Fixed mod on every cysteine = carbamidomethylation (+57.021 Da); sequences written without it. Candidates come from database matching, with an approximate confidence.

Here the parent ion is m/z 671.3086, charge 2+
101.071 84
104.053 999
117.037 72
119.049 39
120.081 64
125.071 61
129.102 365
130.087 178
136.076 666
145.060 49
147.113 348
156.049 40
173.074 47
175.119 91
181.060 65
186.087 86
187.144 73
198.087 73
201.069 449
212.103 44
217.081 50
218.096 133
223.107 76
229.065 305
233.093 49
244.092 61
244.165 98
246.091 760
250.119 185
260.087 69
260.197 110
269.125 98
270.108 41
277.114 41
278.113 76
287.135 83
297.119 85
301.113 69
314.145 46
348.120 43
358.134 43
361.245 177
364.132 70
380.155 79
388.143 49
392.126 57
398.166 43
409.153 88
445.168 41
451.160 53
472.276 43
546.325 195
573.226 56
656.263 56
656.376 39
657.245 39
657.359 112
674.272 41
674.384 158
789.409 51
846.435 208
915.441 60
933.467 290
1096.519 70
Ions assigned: y1 +K (147.11), y2 +I (260.20), y3 +T (361.25), y5 +GQ (546.33), y6 +Q (674.38), y7 +D (789.41), y8 +G (846.44), y9 +S (933.47), y10 +Y (1096.52), b2 +MN (246.09), b3 +Y (409.15), y1-H2O (129.10), y1-NH3 (130.09), y4-NH3 (472.28), y6-H2O (656.38), y6-NH3 (657.36), b2-NH3 (229.07), b3-NH3 (392.13), a2 (218.10), int. SG (145.06), int. QG (186.09), int. DQ (244.09), int. NY-CO (250.12), int. SGD (260.09), int. GQT-H2O (269.13), int. NY (278.11), int. GQT (287.14), int. GDQ (301.11), int. QGQ (314.15), int. GDQG (358.13), imm. Q (101.07), imm. M (104.05), imm. Y (136.08)
Call: MNYSGDQGQTIK
Est. probability: 99%
Could also be: nothing close
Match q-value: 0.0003
Source protein: Protein purity of essence (poe, Q9VLT5)
Position in protein: 2004-2015
Protein's organism: Drosophila melanogaster
Precursor neutral mass: 1340.603 Da
Order not fixed by the main ion series: M1-N2, G8-Q9

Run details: Sampled organism(s): Drosophila melanogaster. Conditions of this sample: extract: affinity pull-down. Proteins were digested with trypsin. Fragmentation: HCD; instrument: Q Exactive.